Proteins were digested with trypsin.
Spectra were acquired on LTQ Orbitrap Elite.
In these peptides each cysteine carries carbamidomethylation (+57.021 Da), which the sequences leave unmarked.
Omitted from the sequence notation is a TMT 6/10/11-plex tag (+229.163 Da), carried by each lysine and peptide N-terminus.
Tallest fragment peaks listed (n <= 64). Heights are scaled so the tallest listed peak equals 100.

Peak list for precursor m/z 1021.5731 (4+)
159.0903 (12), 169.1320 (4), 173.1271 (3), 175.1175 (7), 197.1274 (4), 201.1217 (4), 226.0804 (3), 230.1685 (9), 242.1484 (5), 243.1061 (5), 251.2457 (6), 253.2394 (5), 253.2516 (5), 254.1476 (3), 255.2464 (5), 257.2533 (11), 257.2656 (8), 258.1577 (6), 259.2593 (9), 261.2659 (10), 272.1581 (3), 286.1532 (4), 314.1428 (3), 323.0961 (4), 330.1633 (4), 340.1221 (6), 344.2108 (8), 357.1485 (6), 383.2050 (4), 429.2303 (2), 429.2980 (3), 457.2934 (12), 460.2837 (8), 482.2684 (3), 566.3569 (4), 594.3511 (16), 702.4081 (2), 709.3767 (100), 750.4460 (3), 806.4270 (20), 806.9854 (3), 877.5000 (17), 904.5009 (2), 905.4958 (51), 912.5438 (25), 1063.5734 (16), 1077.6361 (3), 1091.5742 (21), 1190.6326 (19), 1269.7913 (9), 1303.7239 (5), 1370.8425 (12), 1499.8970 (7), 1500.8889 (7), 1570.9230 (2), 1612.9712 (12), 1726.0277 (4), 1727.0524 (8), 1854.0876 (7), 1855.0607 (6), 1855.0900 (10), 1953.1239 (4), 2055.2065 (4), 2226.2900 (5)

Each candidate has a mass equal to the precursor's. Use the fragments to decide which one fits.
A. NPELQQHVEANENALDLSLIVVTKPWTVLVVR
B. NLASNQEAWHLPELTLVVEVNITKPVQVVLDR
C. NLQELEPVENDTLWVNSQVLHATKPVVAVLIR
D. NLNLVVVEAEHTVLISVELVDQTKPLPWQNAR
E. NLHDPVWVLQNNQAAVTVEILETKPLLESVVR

NLHDPVWVLQNNQAAVTVEILETKPLLESVVR (E).

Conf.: confident
Explained peaks: W immonium = 159.0903, internal-PV-CO = 169.1320, internal-VT-CO = 173.1271, y1 = 175.1175, internal-PV = 197.1274, internal-VT = 201.1217, cleaved tag = 230.1685, internal-LQ = 242.1484, internal-QN = 243.1061, internal-AVT-H2O = 254.1476, internal-VW-CO = 258.1577, internal-AVT = 272.1581, internal-VW = 286.1532, internal-NQA = 314.1428, internal-TVE = 330.1633, b1 = 344.2108, internal-QNN = 357.1485, internal-PVW = 383.2050, internal-VTVE = 429.2303, a2 = 429.2980, b2 = 457.2934, y4 = 460.2837, internal-PVWV = 482.2684, a3 = 566.3569, b3 = 594.3511, y6 = 702.4081, b4 = 709.3767, y11++ = 750.4460, b5 = 806.4270, y12++ = 806.9854, a6 = 877.5000, b6 = 905.4958, y8 = 912.5438, a7 = 1063.5734, y17++ = 1077.6361, b7 = 1091.5742, b8 = 1190.6326, y9 = 1269.7913, b9 = 1303.7239, y10 = 1370.8425, y11 = 1499.8970, y11 isotope = 1500.8889, y12 = 1612.9712, y14 = 1855.0900, y16 = 2055.2065